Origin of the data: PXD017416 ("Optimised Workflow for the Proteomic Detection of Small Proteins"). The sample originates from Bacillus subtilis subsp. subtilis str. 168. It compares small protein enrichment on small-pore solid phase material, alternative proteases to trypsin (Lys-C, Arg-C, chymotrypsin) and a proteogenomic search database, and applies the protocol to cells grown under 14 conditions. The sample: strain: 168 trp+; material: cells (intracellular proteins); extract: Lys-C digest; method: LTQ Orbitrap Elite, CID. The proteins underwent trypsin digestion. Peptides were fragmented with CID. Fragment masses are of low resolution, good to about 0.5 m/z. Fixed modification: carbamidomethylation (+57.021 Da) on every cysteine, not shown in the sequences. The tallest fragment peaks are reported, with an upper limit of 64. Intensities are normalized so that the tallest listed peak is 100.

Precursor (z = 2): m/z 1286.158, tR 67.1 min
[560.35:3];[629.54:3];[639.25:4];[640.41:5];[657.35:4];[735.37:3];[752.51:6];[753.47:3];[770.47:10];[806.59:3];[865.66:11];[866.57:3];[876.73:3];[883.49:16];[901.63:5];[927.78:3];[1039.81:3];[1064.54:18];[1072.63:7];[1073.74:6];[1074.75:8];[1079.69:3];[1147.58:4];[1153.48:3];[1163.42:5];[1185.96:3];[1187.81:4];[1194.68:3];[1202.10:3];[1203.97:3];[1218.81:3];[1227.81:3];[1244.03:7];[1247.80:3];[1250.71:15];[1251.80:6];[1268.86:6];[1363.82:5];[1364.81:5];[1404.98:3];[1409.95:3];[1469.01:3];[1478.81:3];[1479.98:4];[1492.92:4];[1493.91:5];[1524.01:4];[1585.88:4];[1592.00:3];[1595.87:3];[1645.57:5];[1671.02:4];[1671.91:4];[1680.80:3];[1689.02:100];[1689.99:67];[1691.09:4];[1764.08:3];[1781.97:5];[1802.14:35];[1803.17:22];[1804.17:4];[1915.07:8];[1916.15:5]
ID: TADQAGLIIPVEISVYEDRSFTF 99%
Molecular formula: C117H179N27O38 | Calculated monoisotopic mass: 2570.2904 Da | Bond coverage: 7 of 22 | Protein match: Large ribosomal subunit protein uL11 (rplK, Q06796) | Neutral mass: 2570.301 Da | Order not fixed by the main ion series: T1-I8, S14-V15, Y16-F23
What each peak is: y14 1689.02; y14 13C 1689.99; y15 1802.14; y15 13C 1803.17; y8 1064.54; b9 883.49; y10 1250.71; b9-H2O 865.66; b8 770.47; y16 or b18 1915.07; b8-H2O 752.51; y10 13C 1251.80; y11 1363.82; y12 13C 1493.91; y11 13C 1364.81; b17-H2O 1781.97; y12 1492.92; a15 1479.98; b11 1079.69; y13 1592.00; a7 629.54